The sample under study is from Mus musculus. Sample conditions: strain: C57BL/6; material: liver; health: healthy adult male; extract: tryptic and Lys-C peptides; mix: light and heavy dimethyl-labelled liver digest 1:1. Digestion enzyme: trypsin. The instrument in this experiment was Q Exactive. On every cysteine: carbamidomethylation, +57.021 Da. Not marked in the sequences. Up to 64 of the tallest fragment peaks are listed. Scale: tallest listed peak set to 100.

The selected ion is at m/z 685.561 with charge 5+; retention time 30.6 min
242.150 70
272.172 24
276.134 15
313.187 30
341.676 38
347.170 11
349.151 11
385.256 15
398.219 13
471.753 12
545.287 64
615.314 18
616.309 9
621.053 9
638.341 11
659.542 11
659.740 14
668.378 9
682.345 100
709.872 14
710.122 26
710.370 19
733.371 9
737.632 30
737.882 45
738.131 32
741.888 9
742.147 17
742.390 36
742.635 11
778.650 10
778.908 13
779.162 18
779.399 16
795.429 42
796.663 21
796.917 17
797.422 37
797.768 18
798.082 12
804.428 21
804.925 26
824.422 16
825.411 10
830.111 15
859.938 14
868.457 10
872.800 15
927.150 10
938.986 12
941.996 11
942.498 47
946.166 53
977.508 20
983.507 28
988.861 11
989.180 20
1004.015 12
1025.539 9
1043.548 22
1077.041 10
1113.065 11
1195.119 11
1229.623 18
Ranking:
1. LQAFQGYQVTMK(me2)TAK(me2)VAASDWTFLHCLPR: 0.75
2. other: 0.25
Measured neutral mass: 3422.769 Da
Fragment assignments:
272.172 → y2+ +PR
385.256 → y3+ +L
545.287 → y4+ +C
682.345 → y5+ +H
341.676 → y5++
795.429 → y6+ +L
398.219 → y6++
942.498 → y7+ +F
471.753 → y7++
1043.548 → y8+ +T
1229.623 → y9+ +W
615.314 → y9++
830.111 → y21+++
872.800 → y22+++ +Q
927.150 → y23+++ +Y
946.166 → y24+++ +G
242.150 → b2+ +LQ
313.187 → b3+ +A
1025.539 → y8-H2O+
276.134 → internal-FQ
347.170 → internal-QAF
349.151 → internal-QGY